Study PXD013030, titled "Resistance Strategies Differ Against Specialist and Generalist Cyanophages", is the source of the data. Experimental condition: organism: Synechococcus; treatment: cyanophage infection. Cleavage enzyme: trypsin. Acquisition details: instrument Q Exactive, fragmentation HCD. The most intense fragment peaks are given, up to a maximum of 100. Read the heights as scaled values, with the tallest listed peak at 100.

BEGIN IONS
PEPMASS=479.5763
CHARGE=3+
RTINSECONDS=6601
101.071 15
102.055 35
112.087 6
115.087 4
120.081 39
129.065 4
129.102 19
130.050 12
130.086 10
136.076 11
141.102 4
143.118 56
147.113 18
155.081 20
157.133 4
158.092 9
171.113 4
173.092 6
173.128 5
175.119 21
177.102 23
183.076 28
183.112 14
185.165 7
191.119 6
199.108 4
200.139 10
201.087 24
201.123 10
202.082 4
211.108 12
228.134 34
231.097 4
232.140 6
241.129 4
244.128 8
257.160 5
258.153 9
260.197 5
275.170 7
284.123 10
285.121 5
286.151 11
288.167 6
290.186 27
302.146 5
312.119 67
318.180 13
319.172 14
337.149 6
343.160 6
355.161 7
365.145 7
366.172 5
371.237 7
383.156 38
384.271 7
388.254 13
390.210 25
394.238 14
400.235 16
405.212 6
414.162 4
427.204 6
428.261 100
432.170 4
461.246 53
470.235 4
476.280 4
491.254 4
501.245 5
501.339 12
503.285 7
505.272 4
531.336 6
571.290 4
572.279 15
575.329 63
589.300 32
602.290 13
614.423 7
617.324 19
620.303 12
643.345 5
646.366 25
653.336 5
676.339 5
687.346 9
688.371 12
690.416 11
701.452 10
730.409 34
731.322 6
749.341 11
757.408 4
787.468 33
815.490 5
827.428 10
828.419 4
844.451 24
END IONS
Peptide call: (+57.02)-FLSNTEVQAASGR
Certainty: 0.70
Neutral mass: 1435.707 Da
Peak labels:
175.119 → y1
232.140 → y2
319.172 → y3
390.210 → y4
461.246 → y5
589.300 → y6
688.371 → y7
318.180 → b2
405.212 → b3
620.303 → b5
749.341 → b6
158.092 → y1-NH3
302.146 → y3-NH3
571.290 → y6-H2O
572.279 → y6-NH3
286.151 → y6-H2O 2+
501.245 → b4-H2O
602.290 → b5-H2O
177.102 → a1
290.186 → a2
432.170 → int. SNTE
101.071 → imm. Q
102.055 → imm. E
112.087 → imm. R-NH3
120.081 → imm. F